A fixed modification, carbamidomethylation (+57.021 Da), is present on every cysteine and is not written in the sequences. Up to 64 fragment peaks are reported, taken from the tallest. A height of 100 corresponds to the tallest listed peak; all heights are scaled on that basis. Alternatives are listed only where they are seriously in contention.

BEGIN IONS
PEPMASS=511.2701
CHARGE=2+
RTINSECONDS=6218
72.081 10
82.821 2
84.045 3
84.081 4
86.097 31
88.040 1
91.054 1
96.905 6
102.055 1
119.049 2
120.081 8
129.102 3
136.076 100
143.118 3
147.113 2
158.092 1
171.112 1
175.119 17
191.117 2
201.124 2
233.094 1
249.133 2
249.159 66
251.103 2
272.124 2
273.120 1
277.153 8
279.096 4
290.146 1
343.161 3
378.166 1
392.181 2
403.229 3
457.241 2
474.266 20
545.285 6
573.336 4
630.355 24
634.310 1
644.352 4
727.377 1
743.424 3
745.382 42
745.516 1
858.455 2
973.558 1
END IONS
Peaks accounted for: {"imm Y": 136.076, "a2": 249.159, "y7": 745.382, "imm L/I": 86.097, "y6": 630.355, "y4": 474.266, "y1": 175.119, "imm V": 72.081, "b2": 277.153, "y5": 573.336, "y3": 403.229, "int. VA-CO": 143.118, "int. DGVA": 343.161, "b3": 392.181, "int. DGV": 272.124, "y4-NH3": 457.241, "y2-NH3": 273.120, "y2": 290.146, "y1-NH3": 158.092, "imm D": 88.040, "int. VA": 171.112, "y7-H2O": 727.377}
First choice: YLDGVAIDR (prob. 0.99)
Chemical formula: C45H72N12O15
Neutral mass: 1020.526 Da
Order not shown by the fragments: Y1-L2

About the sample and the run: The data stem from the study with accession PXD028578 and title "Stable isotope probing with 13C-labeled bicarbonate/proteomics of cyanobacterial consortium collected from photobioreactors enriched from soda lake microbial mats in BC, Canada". This one is from Phormidium sp. OSCR. Enzymatic digestion was performed using trypsin. Fragmentation was carried out by HCD, with Q Exactive as the instrument.